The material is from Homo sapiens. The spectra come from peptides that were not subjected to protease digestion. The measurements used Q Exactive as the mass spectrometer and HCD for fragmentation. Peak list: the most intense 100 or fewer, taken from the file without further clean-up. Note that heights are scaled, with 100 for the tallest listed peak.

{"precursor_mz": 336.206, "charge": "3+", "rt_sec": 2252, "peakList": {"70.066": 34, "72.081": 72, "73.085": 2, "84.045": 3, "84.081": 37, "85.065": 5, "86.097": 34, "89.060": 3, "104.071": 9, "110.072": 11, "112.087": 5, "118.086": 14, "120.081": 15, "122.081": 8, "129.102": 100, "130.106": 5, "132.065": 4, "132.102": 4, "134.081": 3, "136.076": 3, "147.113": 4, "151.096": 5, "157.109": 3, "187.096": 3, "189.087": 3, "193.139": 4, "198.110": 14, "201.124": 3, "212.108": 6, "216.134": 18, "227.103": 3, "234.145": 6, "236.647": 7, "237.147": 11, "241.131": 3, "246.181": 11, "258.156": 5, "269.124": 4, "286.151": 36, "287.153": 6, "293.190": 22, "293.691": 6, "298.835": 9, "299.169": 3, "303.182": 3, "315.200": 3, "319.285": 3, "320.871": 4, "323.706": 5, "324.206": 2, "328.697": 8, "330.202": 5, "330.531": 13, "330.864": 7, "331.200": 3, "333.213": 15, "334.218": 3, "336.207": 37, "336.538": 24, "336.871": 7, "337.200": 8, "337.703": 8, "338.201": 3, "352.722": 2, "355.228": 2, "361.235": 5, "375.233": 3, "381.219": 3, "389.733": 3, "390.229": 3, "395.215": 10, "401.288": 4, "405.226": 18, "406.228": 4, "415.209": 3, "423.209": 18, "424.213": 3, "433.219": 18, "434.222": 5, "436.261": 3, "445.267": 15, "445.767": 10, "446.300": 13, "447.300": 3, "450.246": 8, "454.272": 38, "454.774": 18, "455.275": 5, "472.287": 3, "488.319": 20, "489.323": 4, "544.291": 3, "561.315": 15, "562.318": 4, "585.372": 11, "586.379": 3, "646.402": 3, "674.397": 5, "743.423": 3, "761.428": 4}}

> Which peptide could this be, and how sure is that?
REFKLSKV
Probability correct: 99%

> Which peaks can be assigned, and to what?
- V immonium, 72.081
- V immonium isotope, 73.085
- E-H2O immonium, 84.045
- K-NH3 immonium, 84.081
- L/I immonium, 86.097
- R-NH3 immonium, 112.087
- y1, 118.086
- F immonium, 120.081
- int. LS, 201.124
- int. SK, 216.134
- y2, 246.181
- a2, 258.156
- b2-NH3, 269.124
- b2, 286.151
- b2 isotope, 287.153
- y3-H2O, 315.200
- b5-H2O^2, 328.697
- precursor-H2O^3, 330.202
- precursor-NH3^3, 330.531
- precursor-NH3^3 isotope, 330.864
- precursor-NH3^3 2nd isotope, 331.200
- y3, 333.213
- y3 isotope, 334.218
- precursor^3, 336.207
- precursor^3 isotope, 336.538
- precursor^3 2nd isotope, 336.871
- y6-NH3^2, 352.722
- y6^2, 361.235
- b6^2, 381.219
- a3, 405.226
- a3 isotope, 406.228
- b3-H2O, 415.209
- b3, 433.219
- b3 isotope, 434.222
- b7-H2O^2, 436.261
- b7^2, 445.267
- b7^2 isotope, 445.767
- y4, 446.300
- y4 isotope, 447.300
- b4-NH3, 544.291
- b4, 561.315
- b4 isotope, 562.318
- a5, 646.402
- b5, 674.397
- b6-H2O, 743.423
- b6, 761.428

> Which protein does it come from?
Transferrin receptor protein 1 (TFRC, P02786), residues 174 to 181.

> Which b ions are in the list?
b2, b3, b4, b5, b6 and b7.